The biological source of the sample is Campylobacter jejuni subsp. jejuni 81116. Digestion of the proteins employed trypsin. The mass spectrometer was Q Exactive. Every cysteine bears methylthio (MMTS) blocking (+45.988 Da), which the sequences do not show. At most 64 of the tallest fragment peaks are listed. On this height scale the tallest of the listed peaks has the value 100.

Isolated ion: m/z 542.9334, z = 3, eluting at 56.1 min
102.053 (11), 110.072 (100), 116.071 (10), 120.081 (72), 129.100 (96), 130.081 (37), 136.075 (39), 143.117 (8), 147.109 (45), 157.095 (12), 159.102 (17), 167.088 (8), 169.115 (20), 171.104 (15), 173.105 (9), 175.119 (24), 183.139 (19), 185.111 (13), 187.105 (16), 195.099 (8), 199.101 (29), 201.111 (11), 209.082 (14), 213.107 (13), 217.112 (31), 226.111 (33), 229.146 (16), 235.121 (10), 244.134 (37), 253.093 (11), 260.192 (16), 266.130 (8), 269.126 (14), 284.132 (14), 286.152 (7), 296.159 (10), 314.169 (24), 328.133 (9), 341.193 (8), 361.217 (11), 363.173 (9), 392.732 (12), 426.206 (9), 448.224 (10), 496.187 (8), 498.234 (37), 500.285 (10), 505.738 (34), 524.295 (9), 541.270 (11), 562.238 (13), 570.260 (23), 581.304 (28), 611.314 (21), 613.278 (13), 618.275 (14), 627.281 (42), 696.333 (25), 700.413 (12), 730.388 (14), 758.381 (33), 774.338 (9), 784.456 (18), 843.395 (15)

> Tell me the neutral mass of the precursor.
Taking the proton mass 1.00728 off the m/z and then multiplying by 3 gives 1625.778 Da.

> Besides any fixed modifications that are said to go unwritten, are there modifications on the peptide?
None to report.

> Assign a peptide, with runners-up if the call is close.
  ERPDLFHDENINK | secure

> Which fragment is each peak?
110.072 = H immonium; 120.081 = F immonium; 627.281 = b10²⁺; 498.234 = b4; 505.738 = b8²⁺; 758.381 = b6; 570.260 = b9²⁺; 611.314 = b5; 618.275 = b10-H2O²⁺; 730.388 = a6; 269.126 = b2-NH3; 102.053 = a1; 448.224 = b7²⁺; 426.206 = y7-H2O²⁺; 286.152 = b2

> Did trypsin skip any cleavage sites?
No, none.